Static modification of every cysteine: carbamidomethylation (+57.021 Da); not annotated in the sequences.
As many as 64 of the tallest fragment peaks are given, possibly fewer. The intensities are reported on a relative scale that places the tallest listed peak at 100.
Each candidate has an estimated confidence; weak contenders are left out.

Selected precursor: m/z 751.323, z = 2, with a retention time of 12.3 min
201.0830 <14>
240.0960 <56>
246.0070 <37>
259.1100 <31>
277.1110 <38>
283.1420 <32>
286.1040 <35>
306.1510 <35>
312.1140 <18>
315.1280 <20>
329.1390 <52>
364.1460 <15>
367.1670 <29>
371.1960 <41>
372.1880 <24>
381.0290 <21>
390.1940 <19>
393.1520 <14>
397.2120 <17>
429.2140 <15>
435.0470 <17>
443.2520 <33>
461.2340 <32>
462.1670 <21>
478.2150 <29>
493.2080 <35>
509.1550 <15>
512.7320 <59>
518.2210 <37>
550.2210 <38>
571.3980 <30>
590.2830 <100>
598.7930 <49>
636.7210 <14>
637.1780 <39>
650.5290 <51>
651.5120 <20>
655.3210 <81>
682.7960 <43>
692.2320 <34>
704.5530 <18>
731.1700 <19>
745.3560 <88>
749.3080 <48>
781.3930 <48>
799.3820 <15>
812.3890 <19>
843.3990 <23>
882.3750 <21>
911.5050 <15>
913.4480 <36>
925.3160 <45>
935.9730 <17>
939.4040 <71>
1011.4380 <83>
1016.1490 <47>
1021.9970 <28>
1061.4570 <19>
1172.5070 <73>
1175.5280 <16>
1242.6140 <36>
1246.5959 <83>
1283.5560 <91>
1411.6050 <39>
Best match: AEQYAGEYEAQDK
Confidence: 99%
Calculated mass: 1500.6369 Da
Intensity explained: 22%
Cleavages seen: 8 of 12
Observed mass: 1500.631 Da
Residues the ladder does not order: A1-E2, Y4-A5, Q11-K13
Annotation: 201.0830 is b2; 312.1140 is b3-NH3; 315.1280 is int AQD; 329.1390 is b3; 364.1460 is int YEA; 372.1880 is y3-H2O; 390.1940 is y3; 461.2340 is y4; 590.2830 is y5; 749.3080 is b7; 882.3750 is y7; 939.4040 is y8; 1283.5560 is y11-H2O

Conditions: Sample from Triticum aestivum. The sample: strain: Kazanskaya Yubileinaya; material: root tips; extract: water-soluble proteins, in-gel trypsin digest of excised gel band. Enzyme: trypsin. The instrument used was timsTOF Pro 2.